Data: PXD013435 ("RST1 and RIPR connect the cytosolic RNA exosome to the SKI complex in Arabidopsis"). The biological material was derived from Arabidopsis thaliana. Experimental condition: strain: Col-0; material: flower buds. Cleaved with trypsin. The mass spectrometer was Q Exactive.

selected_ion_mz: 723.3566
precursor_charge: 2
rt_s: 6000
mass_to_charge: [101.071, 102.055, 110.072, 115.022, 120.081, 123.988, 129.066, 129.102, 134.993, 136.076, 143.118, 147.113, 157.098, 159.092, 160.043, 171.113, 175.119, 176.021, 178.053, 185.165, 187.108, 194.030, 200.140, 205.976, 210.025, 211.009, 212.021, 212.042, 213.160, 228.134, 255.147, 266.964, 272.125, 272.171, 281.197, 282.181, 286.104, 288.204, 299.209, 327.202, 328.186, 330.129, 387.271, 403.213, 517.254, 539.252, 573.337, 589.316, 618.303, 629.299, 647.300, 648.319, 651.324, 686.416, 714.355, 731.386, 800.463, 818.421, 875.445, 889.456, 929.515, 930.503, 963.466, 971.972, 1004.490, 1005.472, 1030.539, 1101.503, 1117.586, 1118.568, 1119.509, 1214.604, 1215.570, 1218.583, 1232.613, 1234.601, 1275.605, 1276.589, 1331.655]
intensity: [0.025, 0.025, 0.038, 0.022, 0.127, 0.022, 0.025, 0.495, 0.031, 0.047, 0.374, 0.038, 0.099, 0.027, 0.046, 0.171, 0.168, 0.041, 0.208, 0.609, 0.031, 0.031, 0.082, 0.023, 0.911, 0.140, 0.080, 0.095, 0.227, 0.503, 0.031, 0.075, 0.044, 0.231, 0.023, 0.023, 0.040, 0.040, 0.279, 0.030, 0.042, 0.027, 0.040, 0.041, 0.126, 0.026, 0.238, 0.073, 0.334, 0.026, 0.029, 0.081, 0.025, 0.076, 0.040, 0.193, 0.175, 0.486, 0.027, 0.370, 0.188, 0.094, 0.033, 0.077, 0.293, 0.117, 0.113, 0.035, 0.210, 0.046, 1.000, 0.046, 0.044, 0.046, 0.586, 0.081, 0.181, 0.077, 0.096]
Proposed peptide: GLGVDDASLTNMPR (0.99)
Molecular formula: C59H100N18O22S; Calculated mass: 1444.6980 Da; Error: +0.4 ppm; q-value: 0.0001; Neutral mass: 1444.699 Da; Order not fixed by the main ion series: G1-L2
Identified fragments: 175.12 -> y1 | 272.17 -> y2 | 403.21 -> y3 | 517.25 -> y4 | 618.30 -> y5 | 731.39 -> y6 | 818.42 -> y7 | 889.46 -> y8 | 1004.49 -> y9 | 1119.51 -> y10 | 1218.58 -> y11 | 1275.61 -> y12 | 171.11 -> b2 | 228.13 -> b3 | 327.20 -> b4 | 255.15 -> y2-NH3 | 1101.50 -> y10-H2O | 629.30 -> y12-H2O++ | 539.25 -> b6-H2O | 143.12 -> a2 | 200.14 -> a3 | 299.21 -> a4 | 714.36 -> parent-H2O++ | 129.10 -> internal-GV-CO | 157.10 -> internal-GV | 272.13 -> internal-GVD | 330.13 -> internal-VDD
Probable second peptide in the scan: IVDSTENLGEVLR (2+), giving 213.16 -> b2 | 288.20 -> y2 | 328.19 -> b3 | 387.27 -> y3 | 573.34 -> y5 | 686.42 -> y6 | 800.46 -> y7 | 1117.59 -> y10 | 1232.61 -> y11